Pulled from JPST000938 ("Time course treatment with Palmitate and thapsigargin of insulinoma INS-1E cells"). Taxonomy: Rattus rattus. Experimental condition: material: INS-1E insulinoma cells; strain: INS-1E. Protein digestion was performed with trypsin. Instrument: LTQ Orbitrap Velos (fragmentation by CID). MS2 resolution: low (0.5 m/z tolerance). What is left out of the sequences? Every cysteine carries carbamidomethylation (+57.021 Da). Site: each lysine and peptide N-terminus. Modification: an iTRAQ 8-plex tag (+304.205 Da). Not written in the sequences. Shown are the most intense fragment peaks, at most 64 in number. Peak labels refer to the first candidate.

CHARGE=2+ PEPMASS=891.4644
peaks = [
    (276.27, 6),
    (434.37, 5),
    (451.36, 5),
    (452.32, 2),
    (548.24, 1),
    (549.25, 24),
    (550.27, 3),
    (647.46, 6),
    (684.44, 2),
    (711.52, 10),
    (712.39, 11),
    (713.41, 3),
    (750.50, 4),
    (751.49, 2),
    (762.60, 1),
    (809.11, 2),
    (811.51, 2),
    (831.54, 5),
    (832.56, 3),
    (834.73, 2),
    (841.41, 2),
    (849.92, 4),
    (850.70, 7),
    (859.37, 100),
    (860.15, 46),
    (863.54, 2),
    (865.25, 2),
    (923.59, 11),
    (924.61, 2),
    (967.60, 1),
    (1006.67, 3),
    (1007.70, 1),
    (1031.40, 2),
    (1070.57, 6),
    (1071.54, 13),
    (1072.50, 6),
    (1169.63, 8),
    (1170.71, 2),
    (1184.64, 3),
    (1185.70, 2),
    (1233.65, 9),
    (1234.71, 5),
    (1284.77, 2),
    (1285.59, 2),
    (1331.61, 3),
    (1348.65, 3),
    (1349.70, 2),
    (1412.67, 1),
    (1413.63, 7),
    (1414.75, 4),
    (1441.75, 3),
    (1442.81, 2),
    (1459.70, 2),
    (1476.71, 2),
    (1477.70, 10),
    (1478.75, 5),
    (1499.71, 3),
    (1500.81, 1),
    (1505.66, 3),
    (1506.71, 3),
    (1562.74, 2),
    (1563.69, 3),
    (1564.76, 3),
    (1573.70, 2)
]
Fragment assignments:
- b4, 859.37
- b2, 549.25
- b6, 1071.54
- b3, 712.39
- y5, 923.59
- y3, 711.52
- y7, 1233.65
- y6, 1070.57
- b6 M+1, 1072.50
- y1, 451.36
- y7 M+1, 1234.71
- a4, 831.54
- b3 M+1, 713.41
- b8, 1331.61
- b2 M+1, 550.27
- y8, 1348.65
- b7, 1184.64
- y8 M+1, 1349.70
- b4-H2O, 841.41
- y5 M+1, 924.61
- b7 M+1, 1185.70
Top hit: EDYFPDLM[Oxidation]K (prob. 0.99)
PTMs: oxidation on M8
Molecular formula: C67[13C]14H124N16[15N]2O24S
Theoretical neutral mass: 1780.9167 Da
Precursor mass error: -1.4 ppm
Bonds covered: 7 of 8
Residues the ladder does not order: P5-D6